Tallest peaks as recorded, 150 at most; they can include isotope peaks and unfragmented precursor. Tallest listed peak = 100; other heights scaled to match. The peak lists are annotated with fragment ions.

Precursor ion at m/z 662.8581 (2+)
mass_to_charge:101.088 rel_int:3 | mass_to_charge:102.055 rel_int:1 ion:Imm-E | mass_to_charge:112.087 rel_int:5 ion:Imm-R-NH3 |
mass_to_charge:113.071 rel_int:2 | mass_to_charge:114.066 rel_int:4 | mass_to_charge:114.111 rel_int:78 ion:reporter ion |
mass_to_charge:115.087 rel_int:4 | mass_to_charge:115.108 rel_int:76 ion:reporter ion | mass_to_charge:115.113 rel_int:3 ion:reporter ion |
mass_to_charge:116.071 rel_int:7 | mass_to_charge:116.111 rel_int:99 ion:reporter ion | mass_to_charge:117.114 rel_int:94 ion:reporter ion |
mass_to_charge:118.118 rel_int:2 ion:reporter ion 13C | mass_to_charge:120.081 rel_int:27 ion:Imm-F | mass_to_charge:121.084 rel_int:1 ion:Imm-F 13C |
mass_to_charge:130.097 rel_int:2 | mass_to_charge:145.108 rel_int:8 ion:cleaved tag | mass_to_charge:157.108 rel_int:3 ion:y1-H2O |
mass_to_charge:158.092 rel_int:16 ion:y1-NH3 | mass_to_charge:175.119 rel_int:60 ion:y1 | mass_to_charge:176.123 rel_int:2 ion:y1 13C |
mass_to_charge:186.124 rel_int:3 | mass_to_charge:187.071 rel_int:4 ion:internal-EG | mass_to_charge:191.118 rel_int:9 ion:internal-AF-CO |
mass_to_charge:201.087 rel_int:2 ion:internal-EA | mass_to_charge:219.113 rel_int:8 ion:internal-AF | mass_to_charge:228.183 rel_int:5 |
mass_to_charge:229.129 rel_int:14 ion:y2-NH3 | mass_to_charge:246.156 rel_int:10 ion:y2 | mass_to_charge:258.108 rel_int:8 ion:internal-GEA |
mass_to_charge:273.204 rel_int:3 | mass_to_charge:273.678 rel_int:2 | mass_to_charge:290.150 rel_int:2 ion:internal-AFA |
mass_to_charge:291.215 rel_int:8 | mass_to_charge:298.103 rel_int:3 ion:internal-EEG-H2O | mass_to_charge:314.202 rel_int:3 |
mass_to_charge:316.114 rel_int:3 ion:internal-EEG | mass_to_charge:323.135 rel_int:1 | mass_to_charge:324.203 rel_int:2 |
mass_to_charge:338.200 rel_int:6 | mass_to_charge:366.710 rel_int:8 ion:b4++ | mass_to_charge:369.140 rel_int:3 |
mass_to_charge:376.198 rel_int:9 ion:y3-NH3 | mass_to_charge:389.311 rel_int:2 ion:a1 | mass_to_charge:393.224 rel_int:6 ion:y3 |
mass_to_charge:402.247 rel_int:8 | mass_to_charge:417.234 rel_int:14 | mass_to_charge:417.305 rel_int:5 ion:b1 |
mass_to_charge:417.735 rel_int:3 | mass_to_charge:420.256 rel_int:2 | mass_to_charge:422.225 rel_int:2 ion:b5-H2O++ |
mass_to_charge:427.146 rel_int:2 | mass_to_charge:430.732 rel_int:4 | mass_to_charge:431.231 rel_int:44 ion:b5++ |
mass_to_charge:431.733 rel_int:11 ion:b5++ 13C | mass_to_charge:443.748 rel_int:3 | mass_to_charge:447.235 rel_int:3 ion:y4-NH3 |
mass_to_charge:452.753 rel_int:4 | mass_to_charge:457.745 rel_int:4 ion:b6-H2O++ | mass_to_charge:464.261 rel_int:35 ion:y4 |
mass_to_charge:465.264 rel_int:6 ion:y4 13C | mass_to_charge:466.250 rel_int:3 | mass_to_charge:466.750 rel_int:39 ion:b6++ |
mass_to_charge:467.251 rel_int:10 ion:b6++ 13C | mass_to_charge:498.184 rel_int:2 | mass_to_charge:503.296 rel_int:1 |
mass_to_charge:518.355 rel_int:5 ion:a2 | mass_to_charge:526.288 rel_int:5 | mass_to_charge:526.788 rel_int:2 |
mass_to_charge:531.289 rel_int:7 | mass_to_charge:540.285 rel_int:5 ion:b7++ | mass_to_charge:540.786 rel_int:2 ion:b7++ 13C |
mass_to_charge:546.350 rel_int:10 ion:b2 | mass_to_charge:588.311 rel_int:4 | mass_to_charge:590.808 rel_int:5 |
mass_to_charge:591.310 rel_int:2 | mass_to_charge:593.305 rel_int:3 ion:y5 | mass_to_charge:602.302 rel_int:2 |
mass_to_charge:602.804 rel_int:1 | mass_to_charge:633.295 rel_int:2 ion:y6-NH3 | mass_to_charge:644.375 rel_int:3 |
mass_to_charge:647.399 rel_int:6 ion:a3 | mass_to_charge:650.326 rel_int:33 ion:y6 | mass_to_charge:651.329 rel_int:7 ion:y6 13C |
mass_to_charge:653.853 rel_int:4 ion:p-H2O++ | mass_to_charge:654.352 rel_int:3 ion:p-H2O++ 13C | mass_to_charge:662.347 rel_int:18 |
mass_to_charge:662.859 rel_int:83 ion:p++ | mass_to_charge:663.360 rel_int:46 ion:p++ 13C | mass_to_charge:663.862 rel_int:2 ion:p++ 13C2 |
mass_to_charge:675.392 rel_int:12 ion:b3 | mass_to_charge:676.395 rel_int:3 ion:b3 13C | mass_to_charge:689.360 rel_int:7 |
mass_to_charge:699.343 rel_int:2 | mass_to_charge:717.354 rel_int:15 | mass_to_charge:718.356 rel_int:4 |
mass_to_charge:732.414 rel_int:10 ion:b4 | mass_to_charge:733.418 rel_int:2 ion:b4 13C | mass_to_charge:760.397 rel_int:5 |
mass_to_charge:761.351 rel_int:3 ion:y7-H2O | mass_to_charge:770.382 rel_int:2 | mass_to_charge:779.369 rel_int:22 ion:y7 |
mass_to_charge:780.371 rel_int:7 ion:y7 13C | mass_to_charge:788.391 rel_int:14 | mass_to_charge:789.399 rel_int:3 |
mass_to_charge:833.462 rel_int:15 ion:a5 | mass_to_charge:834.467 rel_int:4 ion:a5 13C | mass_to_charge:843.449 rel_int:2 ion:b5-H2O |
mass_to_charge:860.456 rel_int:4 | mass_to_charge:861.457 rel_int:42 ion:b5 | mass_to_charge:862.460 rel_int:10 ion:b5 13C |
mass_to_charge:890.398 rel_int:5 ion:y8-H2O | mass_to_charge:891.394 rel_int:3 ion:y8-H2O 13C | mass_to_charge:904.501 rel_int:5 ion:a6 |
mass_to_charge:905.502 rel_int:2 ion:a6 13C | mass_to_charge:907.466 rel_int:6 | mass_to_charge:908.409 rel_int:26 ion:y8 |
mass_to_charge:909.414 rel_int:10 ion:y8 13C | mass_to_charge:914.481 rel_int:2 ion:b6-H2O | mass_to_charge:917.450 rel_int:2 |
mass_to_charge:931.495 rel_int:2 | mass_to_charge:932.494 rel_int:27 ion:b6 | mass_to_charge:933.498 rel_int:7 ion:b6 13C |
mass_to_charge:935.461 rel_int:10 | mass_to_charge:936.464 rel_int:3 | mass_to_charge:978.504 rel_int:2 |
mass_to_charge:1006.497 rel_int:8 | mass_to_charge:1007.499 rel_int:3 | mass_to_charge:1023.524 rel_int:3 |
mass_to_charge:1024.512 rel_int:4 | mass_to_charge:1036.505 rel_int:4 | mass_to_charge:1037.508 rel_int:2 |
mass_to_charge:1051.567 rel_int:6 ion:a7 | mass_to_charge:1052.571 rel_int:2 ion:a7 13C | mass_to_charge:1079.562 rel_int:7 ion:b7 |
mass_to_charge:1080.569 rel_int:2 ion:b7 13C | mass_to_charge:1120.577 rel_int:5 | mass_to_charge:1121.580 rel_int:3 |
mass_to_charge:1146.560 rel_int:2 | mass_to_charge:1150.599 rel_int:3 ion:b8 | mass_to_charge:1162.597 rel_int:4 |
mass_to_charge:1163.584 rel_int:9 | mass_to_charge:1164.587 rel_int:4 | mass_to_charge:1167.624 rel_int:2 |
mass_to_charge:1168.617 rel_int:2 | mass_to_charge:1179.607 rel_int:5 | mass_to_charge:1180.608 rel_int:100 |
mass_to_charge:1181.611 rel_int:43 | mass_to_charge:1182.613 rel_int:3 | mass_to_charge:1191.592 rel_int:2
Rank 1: [iTRAQ4plex]-K[iTRAQ4plex]EEGEAFAR, confident
Mods: an iTRAQ 4-plex tag on the N-terminus and an iTRAQ 4-plex tag on K1 | Molecular formula: C52[13C]6H93N15[15N]2O18 | Theoretical neutral mass: 1323.7026 Da | Precursor error: -0.8 ppm | Share of listed intensity explained: 72% | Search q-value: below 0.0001 | Protein: Ras-related protein Rab-2A (Rab2a, P53994) | Species: Mus musculus | Observed mass: 1323.702 Da | Residues the ladder does not order: none

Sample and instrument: Sample source (organism): Mus musculus. Experimental condition: material: sperm; itraq mix: Cmtm4 knockout and wild type. Proteins were proteolysed with trypsin. What were the spectra measured on? Q Exactive.